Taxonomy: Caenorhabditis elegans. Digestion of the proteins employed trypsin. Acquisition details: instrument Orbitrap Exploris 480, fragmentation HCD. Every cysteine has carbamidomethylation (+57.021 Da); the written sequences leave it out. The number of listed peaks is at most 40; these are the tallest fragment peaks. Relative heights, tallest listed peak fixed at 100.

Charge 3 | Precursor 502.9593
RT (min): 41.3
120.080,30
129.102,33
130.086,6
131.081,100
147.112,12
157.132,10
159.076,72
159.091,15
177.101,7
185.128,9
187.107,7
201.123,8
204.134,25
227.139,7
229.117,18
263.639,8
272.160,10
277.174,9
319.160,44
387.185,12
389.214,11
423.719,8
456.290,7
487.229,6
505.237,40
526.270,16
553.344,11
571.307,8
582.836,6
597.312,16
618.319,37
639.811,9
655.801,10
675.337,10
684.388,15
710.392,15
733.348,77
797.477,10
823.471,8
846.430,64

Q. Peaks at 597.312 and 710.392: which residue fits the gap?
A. Difference 113.080, in line with leucine or isoleucine (L/I) (residue mass 113.084).

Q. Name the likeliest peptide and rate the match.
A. KDVVELLLAHGANK
ID confidence: 99%

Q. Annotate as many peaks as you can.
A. y1 at 147.11 | y2 2+ at 131.08 | y4 at 389.21 | y5 at 526.27 | y5 2+ at 263.64 | y6 at 597.31 | y7 at 710.39 | y8 at 823.47 | y11 2+ at 582.84 | b5 at 571.31 | b6 at 684.39 | b7 at 797.48 | y1-H2O at 129.10 | y1-NH3 at 130.09

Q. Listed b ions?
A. b5, b6 and b7.

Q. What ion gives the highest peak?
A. The peak at m/z 131.081 is assigned to y2 2+, which represents the last 2 residues (NK), charge 2+.